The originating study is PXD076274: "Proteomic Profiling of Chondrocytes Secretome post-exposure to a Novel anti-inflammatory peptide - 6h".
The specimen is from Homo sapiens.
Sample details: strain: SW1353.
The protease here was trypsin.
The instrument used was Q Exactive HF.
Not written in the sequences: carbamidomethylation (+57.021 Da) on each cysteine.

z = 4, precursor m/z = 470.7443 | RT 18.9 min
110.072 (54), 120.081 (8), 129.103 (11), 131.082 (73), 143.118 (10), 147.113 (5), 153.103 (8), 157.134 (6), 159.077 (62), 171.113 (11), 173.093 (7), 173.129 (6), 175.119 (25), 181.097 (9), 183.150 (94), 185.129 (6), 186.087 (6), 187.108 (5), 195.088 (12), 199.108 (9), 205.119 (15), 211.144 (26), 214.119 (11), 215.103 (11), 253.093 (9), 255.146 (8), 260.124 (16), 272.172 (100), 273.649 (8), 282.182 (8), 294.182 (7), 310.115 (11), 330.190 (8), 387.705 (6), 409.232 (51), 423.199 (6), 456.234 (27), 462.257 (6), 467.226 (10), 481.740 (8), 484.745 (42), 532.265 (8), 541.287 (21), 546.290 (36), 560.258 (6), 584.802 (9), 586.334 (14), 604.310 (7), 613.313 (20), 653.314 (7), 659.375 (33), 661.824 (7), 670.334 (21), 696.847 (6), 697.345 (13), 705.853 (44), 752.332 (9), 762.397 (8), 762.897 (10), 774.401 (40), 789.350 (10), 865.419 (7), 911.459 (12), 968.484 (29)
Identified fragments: 147.113 (y1 +K), 131.082 (y3++ +GG), 968.484 (b8), 484.745 (b8++), 541.287 (b9++ +L), 129.103 (y1-H2O), 187.108 (y2-NH3), 110.072 (immonium H), 120.081 (immonium F)
Best candidate: IFHIVENDLYIDFGGK
Assignment confidence: 70%
Other candidates: other (confidence 30%)
Neutral mass: 1878.948 Da